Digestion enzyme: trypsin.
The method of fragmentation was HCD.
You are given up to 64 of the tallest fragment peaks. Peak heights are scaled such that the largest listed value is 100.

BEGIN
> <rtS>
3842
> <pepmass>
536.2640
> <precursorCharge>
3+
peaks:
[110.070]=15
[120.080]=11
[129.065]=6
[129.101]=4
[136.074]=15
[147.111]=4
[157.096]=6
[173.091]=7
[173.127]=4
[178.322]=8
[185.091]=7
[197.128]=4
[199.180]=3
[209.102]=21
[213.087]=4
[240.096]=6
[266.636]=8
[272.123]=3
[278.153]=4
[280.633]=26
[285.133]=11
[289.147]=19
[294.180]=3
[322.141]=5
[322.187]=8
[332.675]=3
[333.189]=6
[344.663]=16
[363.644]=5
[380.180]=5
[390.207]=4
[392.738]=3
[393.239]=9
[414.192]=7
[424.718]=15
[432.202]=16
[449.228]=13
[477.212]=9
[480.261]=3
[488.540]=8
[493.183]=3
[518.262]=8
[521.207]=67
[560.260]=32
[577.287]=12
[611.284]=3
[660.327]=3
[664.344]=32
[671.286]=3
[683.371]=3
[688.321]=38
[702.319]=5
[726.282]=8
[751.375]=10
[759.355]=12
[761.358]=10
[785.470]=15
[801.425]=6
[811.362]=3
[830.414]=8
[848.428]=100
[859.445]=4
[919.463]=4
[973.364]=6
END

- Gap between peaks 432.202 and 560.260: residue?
  The gap comes to 128.058. The residue that fits is glutamine (Q), residue mass 128.059.

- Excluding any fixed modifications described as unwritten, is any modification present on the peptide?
  Nope.

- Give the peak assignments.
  {"110.070": "imm(H)", "120.080": "imm(F)", "129.101": "y1-H2O+", "147.111": "y1+", "157.096": "int PS-CO", "185.091": "int PS", "272.123": "b4-NH3++", "280.633": "b4++", "285.133": "b2+", "332.675": "y5++", "333.189": "y2+", "344.663": "b5++", "380.180": "b6++", "414.192": "b3-H2O+", "424.718": "y7++", "432.202": "b3+", "480.261": "y3+", "560.260": "b4+", "660.327": "a5+", "664.344": "y5+", "671.286": "b5-NH3+", "688.321": "b5+", "702.319": "int PSPSFW", "751.375": "y6+", "759.355": "b6+", "830.414": "y7-H2O+", "848.428": "y7+", "919.463": "y8+"}

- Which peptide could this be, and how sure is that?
  #1 HFFQQAPSPSFWK (very high)

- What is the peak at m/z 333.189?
  At m/z 333.189: y2+, corresponding to the last 2 residues (WK), charge 1+.